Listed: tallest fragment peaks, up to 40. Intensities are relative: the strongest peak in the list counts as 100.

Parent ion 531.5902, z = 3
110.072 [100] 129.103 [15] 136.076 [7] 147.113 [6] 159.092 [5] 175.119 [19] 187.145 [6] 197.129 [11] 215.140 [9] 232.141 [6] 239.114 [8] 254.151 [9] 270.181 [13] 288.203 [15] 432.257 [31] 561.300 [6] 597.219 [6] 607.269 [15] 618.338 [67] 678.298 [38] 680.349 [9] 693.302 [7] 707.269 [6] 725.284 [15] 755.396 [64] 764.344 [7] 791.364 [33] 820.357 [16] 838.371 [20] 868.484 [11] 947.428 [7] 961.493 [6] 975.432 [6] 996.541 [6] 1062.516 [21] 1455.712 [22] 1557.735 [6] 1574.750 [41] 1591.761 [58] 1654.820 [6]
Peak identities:
175.119	y1
432.257	y4
618.338	y5
755.396	y6
868.484	y7
996.541	y8
1455.712	y12
239.114	b2
725.284	b6
838.371	b7
975.432	b8
707.269	b6-18
820.357	b7-18
110.072	imm. H
159.092	imm. W
Peptide: HTDNEQLHWSVAR
Estimated probability: 99%
Other candidates: n/a
PTMs: none; Precursor mass error: -0.2 ppm; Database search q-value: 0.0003; Precursor neutral mass: 1591.749 Da; Order taken from the database: D3-E5, S10-A12

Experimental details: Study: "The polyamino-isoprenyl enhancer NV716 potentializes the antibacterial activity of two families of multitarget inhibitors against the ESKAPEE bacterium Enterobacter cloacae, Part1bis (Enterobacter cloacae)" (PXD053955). Species: Enterobacter cloacae. Recorded for this sample: strain: ATCC 23355; material: cell lysate; extract: streptavidin enrichment of click-labelled proteins. Proteins were proteolysed with trypsin. Spectra were acquired on Q Exactive Plus. Where isotope peaks gave a fragment's charge, it was converted to its singly charged m/z.